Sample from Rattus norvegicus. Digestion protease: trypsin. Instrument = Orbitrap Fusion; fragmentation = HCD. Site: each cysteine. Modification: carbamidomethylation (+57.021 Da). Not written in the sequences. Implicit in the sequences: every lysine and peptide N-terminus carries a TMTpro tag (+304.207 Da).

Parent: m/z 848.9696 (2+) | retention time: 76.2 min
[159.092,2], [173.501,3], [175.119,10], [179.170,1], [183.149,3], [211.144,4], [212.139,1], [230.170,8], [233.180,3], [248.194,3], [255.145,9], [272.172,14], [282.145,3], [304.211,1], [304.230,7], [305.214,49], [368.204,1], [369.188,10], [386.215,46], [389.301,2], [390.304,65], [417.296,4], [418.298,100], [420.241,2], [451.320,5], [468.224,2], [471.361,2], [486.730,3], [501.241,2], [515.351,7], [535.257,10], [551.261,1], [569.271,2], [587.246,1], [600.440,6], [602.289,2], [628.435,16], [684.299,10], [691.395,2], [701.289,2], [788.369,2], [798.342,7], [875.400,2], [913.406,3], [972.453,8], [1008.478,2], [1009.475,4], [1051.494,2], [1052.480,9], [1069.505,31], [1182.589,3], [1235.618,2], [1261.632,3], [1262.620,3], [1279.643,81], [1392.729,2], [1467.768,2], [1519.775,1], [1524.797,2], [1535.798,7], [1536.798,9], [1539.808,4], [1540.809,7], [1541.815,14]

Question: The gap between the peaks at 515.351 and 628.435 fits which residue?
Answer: The step is 113.084; leucine or isoleucine (L/I) has residue mass 113.084 and matches it.

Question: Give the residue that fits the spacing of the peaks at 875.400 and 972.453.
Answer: Between the peaks lies a gap of 97.053, matching proline (P), for which the residue mass is 97.053.

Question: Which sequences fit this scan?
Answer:
1) IPLPPSWTDNPR (confidence 0.99)

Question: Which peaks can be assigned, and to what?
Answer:
ion	m/z
b1	418.30
y11	1279.64
a1	390.30
whole tag	305.21
y3	386.22
y9	1069.51
b3	628.44
y2	272.17
y9(2+)	535.26
y3-NH3	369.19
internal PPSWTD	684.30
y1	175.12
y9-NH3	1052.48
y2-NH3	255.15
y8	972.45
b2	515.35
a3	600.44
internal PL	211.14
internal PL-CO	183.15
internal PPS	282.15
y10	1182.59
y11-NH3	1262.62
y11-H2O	1261.63
y8(2+)	486.73
y7	875.40
y4	501.24
y6	788.37
internal PPSW	468.22
Imm-W	159.09
y5	602.29
internal PPSWT	569.27
internal PSWTDN	701.29
y9-H2O	1051.49
y3-H2O	368.20
internal PSWTD	587.25

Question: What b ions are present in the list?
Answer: b1, b2 and b3.

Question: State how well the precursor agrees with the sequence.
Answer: Computed m/z 848.9707, giving -1.3 ppm error.

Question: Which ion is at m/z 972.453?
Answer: The peak at m/z 972.453 is assigned to y8, which represents the last 8 residues (PSWTDNPR), charge 1+.

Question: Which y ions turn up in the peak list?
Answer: y1, y2, y3, y4, y5, y6, y7, y8, y9, y10 and y11.